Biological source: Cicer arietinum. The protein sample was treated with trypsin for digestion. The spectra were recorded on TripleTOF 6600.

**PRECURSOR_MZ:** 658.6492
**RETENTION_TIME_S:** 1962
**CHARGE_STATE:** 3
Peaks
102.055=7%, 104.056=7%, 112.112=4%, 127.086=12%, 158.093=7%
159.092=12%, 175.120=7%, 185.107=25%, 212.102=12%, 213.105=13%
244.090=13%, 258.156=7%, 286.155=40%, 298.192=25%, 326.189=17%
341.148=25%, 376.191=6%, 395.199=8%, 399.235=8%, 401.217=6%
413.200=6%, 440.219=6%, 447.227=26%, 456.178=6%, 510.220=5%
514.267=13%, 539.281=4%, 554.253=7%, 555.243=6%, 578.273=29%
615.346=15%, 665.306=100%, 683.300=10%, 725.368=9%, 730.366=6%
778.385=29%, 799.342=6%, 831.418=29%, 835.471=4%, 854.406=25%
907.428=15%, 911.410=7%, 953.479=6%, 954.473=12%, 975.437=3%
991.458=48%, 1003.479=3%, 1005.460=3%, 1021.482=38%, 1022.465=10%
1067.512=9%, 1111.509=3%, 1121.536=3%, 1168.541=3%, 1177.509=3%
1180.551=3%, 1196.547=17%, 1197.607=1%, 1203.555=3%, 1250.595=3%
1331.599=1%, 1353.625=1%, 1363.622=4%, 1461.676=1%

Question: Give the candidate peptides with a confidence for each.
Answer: VWLDPNEVNEISMANSR
Confidence in the match: confident

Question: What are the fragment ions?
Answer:
665.31 y6
286.16 b2
1021.48 y9
578.27 y5
778.39 y7
447.23 y4
854.41 b7
1196.55 b10
907.43 y8
244.09 int NE
514.27 b4
159.09 Imm-W
212.10 int PN
683.30 int PNEVNE
725.37 b6
1067.51 b9
399.24 b3
102.06 Imm-E
158.09 y1-NH3
175.12 y1
258.16 a2
554.25 int PNEVN
376.19 y3
953.48 b8
1363.62 y12
1003.48 y9-H2O

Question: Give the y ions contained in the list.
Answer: y1, y3, y4, y5, y6, y7, y8, y9 and y12.